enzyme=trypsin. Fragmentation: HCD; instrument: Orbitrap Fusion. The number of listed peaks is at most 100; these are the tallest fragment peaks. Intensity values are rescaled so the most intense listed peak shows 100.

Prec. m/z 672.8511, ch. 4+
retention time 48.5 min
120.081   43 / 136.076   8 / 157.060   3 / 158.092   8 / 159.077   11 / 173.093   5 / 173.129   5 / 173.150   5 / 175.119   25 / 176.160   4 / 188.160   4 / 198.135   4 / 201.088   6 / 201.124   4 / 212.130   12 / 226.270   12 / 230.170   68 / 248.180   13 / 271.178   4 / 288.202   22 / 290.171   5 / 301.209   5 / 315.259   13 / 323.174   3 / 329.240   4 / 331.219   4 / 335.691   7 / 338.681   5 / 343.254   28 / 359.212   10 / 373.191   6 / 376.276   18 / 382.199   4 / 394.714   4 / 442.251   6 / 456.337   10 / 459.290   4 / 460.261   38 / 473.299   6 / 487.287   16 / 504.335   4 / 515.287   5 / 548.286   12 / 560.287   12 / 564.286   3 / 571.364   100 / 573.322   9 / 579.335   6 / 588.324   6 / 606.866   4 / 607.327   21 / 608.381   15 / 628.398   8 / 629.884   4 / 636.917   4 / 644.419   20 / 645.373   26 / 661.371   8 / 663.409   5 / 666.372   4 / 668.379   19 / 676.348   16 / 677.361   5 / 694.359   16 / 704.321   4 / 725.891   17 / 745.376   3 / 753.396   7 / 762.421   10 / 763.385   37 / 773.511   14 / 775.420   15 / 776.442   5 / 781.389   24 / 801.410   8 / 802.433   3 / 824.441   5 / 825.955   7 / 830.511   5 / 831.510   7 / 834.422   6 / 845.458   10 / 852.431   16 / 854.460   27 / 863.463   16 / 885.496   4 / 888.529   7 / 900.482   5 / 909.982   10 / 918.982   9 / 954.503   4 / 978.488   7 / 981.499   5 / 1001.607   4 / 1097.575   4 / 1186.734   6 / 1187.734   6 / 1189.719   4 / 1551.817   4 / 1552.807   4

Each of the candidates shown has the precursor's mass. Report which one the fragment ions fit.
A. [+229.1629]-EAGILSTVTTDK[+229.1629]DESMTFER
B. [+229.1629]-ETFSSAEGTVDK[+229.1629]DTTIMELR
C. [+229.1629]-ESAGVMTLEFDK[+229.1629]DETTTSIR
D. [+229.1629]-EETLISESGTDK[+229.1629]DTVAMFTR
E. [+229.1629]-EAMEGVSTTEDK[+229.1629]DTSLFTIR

Candidate B: [+229.1629]-ETFSSAEGTVDK[+229.1629]DTTIMELR. b and y ions matched in the spectrum: 2 for A, 20 for B, 3 for C, 2 for D and 3 for E.

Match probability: 0.99
Marked peaks: y1 = 175.119 | y2 = 288.202 | y4 = 548.286 | y5 = 661.371 | y6 = 762.421 | y7 = 863.463 | y8 = 978.488 | y9++ = 668.379 | y10++ = 725.891 | y11++ = 775.420 | y12++ = 825.955 | y13++ = 854.460 | y14++ = 918.982 | y15++ = 954.503 | b1 = 359.212 | b2 = 460.261 | b3 = 607.327 | b4 = 694.359 | b5 = 781.389 | b6 = 852.431 | y1-NH3 = 158.092 | y2-NH3 = 271.178 | y7-H2O = 845.458 | y14-H2O++ = 909.982 | b2-H2O = 442.251 | b4-H2O = 676.348 | b5-H2O = 763.385 | b6-H2O = 834.422 | a1 = 331.219 | a3 = 579.335 | a5 = 753.396 | int SA = 159.077 | int AE-CO = 173.093 | int TV-CO = 173.129 | int AE = 201.088 | int TV = 201.124 | Imm-F = 120.081 | intact tag = 230.170